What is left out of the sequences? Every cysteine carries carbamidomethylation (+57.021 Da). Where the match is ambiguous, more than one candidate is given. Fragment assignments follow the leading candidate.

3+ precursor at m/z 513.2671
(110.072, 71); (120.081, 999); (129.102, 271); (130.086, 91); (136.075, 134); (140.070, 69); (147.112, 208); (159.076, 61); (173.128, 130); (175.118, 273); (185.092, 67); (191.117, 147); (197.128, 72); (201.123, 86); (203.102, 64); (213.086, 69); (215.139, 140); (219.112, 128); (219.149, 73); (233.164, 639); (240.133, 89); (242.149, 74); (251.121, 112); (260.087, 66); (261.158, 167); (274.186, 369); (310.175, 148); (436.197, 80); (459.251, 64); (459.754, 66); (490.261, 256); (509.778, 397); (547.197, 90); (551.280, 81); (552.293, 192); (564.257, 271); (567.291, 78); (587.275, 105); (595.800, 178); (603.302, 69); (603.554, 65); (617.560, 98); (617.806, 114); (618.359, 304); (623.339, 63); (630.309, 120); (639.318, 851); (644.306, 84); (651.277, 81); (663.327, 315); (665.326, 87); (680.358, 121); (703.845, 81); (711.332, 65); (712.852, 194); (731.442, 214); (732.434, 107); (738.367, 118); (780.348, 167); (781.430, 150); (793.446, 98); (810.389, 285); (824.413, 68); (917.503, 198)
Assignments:
ion	m/z
y1	175.118
y2	274.186
y4	490.261
y5	618.359
y6	731.442
y8	917.503
y8++	459.251
y9++	509.778
y10++	567.291
y11++	595.800
y12++	639.318
y13++	712.852
b2	261.158
y12-H2O++	630.309
y13-H2O++	703.845
a2	233.164
int. TG	159.076
int. SGD	260.087
imm F	120.081
y8++ M+1	459.754
Candidate peptides:
  LFSGDTGEIKSEVR 0.99
Calculated monoisotopic mass: 1536.7784 Da
Precursor mass error: +0.7 ppm
Explained intensity: 52%
Cleavages seen: 11 of 13
Protein's organism: Homo sapiens
Order not shown by the fragments: G7-E8, S11-E12

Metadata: organism=Homo sapiens. Conditions of this sample: strain: K562; treatment: none (nuclear proteome); extract: nuclear extract, FASP digest; method: label-free, UPS2 spike-in. These are HCD spectra.